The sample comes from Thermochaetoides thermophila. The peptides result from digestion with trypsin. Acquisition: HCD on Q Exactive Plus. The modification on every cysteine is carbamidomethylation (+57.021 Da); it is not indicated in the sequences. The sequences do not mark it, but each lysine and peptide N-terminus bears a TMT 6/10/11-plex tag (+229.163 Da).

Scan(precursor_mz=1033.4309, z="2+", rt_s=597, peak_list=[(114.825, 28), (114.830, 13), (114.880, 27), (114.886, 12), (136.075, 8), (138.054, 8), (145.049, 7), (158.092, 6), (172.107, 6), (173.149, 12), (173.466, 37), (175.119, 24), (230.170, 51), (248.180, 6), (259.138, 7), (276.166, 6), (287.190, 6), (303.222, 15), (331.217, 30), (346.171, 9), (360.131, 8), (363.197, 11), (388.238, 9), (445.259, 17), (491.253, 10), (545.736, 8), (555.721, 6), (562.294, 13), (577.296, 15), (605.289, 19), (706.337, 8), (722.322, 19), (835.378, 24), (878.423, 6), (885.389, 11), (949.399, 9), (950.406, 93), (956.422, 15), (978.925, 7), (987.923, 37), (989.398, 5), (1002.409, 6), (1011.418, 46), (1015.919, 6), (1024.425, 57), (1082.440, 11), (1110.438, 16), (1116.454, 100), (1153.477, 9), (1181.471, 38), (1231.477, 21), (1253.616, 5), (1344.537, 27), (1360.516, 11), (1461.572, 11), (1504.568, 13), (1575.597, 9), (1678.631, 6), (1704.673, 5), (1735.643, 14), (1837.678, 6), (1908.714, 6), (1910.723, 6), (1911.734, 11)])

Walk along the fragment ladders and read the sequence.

Precursor m/z 1033.4309 at 2+ works out to 2064.847 Da neutral mass.

y ions, from the C-terminus, starting at water plus a proton (19.018):
y1 175.119: +156.101 = R
y2 276.166: +101.047 = T
y3 363.197: +87.031 = S
y4 491.253: +128.056 = Q
y5 562.294: +71.041 = A
y6 722.322: +160.028 = C(+57.02)
y7 885.389: +163.067 = Y
y8 956.422: +71.033 = A
y9 1116.454: +160.032 = C(+57.02)
y10 1231.477: +115.023 = D
y11 1360.516: +129.039 = E
y12 1461.572: +101.056 = T
y14 1678.631: +217.059 = possibly C(+57.02) + G
y15 1735.643: +57.012 = G
Gap from the last y ion to MH+: 330.21 = T with the terminal +229.16

b ions read from the N-terminal end; the starting point is a proton (1.007):
b1 331.217: +330.210 = T with the terminal +229.16
b2 388.238: +57.021 = G
b3 445.259: +57.021 = G
b4 605.289: +160.030 = C(+57.02)
b5 706.337: +101.048 = T
b6 835.378: +129.041 = E
b7 950.406: +115.028 = D
b8 1110.438: +160.032 = C(+57.02)
b9 1181.471: +71.033 = A
b10 1344.537: +163.066 = Y
b11 1504.568: +160.031 = C(+57.02)
b12 1575.597: +71.029 = A

The matched peptide reads TGGCTEDCAYCAQSTR and has a calculated mass of 2064.850 Da.

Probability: 99%
Labelled peaks: 175.119 is y1 | 276.166 is y2 | 363.197 is y3 | 491.253 is y4 | 562.294 is y5 | 722.322 is y6 | 885.389 is y7 | 956.422 is y8 | 1116.454 is y9 | 1231.477 is y10 | 1360.516 is y11 | 1461.572 is y12 | 1678.631 is y14 | 1735.643 is y15 | 331.217 is b1 | 388.238 is b2 | 445.259 is b3 | 605.289 is b4 | 706.337 is b5 | 835.378 is b6 | 950.406 is b7 | 1110.438 is b8 | 1181.471 is b9 | 1344.537 is b10 | 1504.568 is b11 | 1575.597 is b12 | 158.092 is y1-NH3 | 259.138 is y2-NH3 | 346.171 is y3-NH3 | 303.222 is a1 | 577.296 is a4 | 1082.440 is a8 | 1153.477 is a9 | 1024.425 is prec-H2O++ | 360.131 is int(CAQ) | 136.075 is Y immonium | 230.170 is tag ion